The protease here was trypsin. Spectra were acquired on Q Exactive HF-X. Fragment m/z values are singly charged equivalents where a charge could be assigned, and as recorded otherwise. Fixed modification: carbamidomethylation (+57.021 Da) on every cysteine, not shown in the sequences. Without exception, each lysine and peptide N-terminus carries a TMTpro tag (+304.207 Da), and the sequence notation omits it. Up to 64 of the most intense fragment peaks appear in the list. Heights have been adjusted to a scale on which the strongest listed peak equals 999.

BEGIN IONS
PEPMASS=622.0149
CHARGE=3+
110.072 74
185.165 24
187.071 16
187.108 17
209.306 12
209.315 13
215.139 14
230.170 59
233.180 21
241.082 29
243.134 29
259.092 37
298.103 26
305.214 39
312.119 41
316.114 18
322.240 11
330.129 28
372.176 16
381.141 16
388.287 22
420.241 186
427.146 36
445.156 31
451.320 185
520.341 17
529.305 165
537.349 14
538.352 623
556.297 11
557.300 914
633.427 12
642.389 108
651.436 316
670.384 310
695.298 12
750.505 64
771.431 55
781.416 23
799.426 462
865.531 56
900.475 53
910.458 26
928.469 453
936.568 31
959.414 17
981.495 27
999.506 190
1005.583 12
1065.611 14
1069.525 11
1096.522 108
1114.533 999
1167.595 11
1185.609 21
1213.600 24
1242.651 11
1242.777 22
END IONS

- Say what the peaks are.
  110.072 is imm(H), 187.071 is int(AD), 215.139 is int(IE-CO), 241.082 is int(EE-H2O), 243.134 is int(IE), 259.092 is int(EE), 298.103 is int(EAD-H2O), 305.214 is cleaved tag, 312.119 is int(EEA-H2O), 316.114 is int(EAD), 330.129 is int(EEA), 372.176 is int(IEE), 420.241 is b1, 445.156 is int(EEAD), 451.320 is y1, 520.341 is y2-H2O, 529.305 is a2, 538.352 is y2, 557.300 is b2, 633.427 is y3-H2O, 642.389 is a3, 651.436 is y3, 670.384 is b3, 750.505 is y4, 771.431 is a4, 781.416 is b4-H2O, 799.426 is b4, 865.531 is y5, 900.475 is a5, 910.458 is b5-H2O, 928.469 is b5, 936.568 is y6, 981.495 is b6-H2O, 999.506 is b6, 1065.611 is y7, 1096.522 is b7-H2O, 1114.533 is b7, 1185.609 is a8, 1213.600 is b8

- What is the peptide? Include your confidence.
  DHIEEADVISK
Reliability: secure